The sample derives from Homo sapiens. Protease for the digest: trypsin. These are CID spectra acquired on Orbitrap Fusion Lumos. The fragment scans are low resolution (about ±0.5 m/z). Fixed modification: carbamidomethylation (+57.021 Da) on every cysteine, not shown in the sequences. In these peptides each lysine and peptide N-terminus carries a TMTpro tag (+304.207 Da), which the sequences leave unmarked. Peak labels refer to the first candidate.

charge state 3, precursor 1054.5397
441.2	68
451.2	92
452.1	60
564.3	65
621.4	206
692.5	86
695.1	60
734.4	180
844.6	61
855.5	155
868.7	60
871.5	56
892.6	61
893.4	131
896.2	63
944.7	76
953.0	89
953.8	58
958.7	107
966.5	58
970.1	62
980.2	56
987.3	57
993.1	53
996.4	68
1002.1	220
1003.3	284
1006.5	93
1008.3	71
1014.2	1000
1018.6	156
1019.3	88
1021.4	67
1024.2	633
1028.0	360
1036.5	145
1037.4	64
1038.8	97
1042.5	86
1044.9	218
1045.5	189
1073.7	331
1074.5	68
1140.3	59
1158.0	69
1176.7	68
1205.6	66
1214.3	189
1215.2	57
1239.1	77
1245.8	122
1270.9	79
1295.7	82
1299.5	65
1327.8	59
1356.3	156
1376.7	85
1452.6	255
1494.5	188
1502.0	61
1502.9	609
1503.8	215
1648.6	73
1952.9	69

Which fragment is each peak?
* 451.2 = y1 +K
* 564.3 = y2 +I
* 621.4 = y3 +G
* 734.4 = y4 +L
* 1073.7 = y7 +PEL
* 1245.8 = y9 +GD
* 1376.7 = y10 +M
* 855.5 = y13(2+) +PVH
* 1452.6 = b11
* 1648.6 = b13 +PV
* 893.4 = b14(2+) +H
* 987.3 = b16(2+) +MG
* 1044.9 = b17(2+) +D
* 1158.0 = b19(2+) +PE
* 1214.3 = b20(2+) +L
* 1299.5 = b22(2+) +LG
* 1356.3 = b23(2+) +I
* 1003.3 = y16-H2O(2+)
* 1205.6 = b20-H2O(2+)
* 958.7 = y6-H2O or b15(2+)
* 1074.5 = y7+i

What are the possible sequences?
- ACCSLGGEQGQPVHMGDPELLGIK	almost certain, 99%

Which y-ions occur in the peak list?
y1, y2, y3, y4, y7, y9, y10 and y13.